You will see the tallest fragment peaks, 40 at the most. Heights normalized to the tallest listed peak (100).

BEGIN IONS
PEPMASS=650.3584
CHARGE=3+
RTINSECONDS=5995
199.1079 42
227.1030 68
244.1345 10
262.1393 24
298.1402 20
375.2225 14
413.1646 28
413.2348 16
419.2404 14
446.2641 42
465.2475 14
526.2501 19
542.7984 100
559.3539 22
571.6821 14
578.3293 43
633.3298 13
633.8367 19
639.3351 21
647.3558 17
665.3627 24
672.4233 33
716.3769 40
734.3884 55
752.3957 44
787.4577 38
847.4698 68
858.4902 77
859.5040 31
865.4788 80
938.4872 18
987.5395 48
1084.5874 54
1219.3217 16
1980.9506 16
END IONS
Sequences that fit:
1. VLDHLSSLPEADLLALDK	99%
Mods: none | Monoisotopic mass: 1948.0517 Da | Share of listed intensity explained: 83% | Protein: Glycine--tRNA ligase (RvY_09572-1, A0A1D1VBZ8) | Order not shown by the fragments: V1-H4, D17-K18
Labelled peaks:
* 262.1393 = y2+ +DK
* 375.2225 = y3+ +L
* 446.2641 = y4+ +A
* 559.3539 = y5+ +L
* 672.4233 = y6+ +L
* 787.4577 = y7+ +D
* 858.4902 = y8+ +A
* 987.5395 = y9+ +E
* 1084.5874 = y10+ +P
* 542.7984 = y10++
* 465.2475 = b4+
* 578.3293 = b5+ +L
* 665.3627 = b6+ +S
* 752.3957 = b7+ +S
* 865.4788 = b8+ +L
* 647.3558 = b6-H2O+
* 734.3884 = b7-H2O+
* 847.4698 = b8-H2O+
* 199.1079 = int(PE-CO)
* 227.1030 = int(PE)
* 298.1402 = int(PEA)
* 413.1646 = int(PEAD)
* 526.2501 = int(PEADL)
* 639.3351 = int(PEADLL)

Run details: The study's record names Ramazzottius varieornatus and Hypsibius exemplaris. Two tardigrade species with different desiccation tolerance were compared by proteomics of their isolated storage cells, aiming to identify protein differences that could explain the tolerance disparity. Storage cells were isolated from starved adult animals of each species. Sample details: material: storage cells; treatment: starved 48 h. Digestion was done with trypsin. MS2 spectra: HCD, acquired on Orbitrap Exploris 480.